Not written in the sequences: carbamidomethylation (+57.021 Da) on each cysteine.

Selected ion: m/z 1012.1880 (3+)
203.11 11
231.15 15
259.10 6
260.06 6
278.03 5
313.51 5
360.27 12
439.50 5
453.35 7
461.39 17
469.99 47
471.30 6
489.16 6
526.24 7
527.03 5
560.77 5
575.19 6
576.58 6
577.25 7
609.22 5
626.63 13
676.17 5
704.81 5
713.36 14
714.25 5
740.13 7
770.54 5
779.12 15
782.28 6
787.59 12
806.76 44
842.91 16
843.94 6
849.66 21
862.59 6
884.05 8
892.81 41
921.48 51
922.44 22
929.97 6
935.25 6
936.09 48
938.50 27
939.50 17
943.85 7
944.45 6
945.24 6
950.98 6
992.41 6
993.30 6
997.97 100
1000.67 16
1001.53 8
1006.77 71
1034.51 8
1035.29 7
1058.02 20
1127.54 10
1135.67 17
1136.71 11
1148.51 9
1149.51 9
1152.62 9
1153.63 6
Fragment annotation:
938.50 → y8
469.99 → y8²⁺
1152.62 → y10 +TI
676.17 → y12²⁺ +VV
740.13 → y13²⁺ +Q
862.59 → y15²⁺ +NM
1000.67 → y17²⁺ +IY
1058.02 → y18²⁺ +N
806.76 → y20³⁺ +FR
849.66 → y21³⁺ +E
231.15 → b2 +TE
360.27 → b3 +E
489.16 → b4 +E
921.48 → b7 +EFR
1148.51 → b9 +NI
713.36 → b11²⁺ +YN
779.12 → b12²⁺ +M
842.91 → b13²⁺ +Q
453.35 → y4-NH3
471.30 → b4-H2O
203.11 → a2
626.63 → y5 or y11²⁺
892.81 → b14²⁺ or y22³⁺
1135.67 → y19²⁺ or y10-NH3
922.44 → b7 13C
939.50 → y8 13C
1153.63 → y10 13C
Call: TEEEEFRNIYNMQVVTIPTNRPVVR
Confidence: 99%
Mods: none | Formula: C132H212N38O42S | Precursor error: +2.6 ppm | Share of listed intensity explained: 51% | Backbone bonds with an ion: 13 of 24 | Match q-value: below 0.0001 | From protein: Protein translocase subunit SecA (secA, P28366) | Species: Bacillus subtilis | Measured neutral mass: 3033.542 Da | Order not fixed by the main ion series: T1-E2, F6-R7, T16-I17, P18-R25

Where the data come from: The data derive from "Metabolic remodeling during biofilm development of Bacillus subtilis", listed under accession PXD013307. Source species: Bacillus subtilis subsp. subtilis NCIB 3610 = ATCC 6051 = DSM 10. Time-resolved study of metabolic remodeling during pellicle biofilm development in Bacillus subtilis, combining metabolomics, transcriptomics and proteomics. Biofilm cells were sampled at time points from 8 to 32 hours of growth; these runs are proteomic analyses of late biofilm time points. Experimental condition: strain: NCIB 3610; material: pellicle biofilm cells; time: 28 h. Digestion enzyme: trypsin. Fragmentation was carried out by HCD. Fragments were measured at unit resolution, so match them within 0.5 m/z.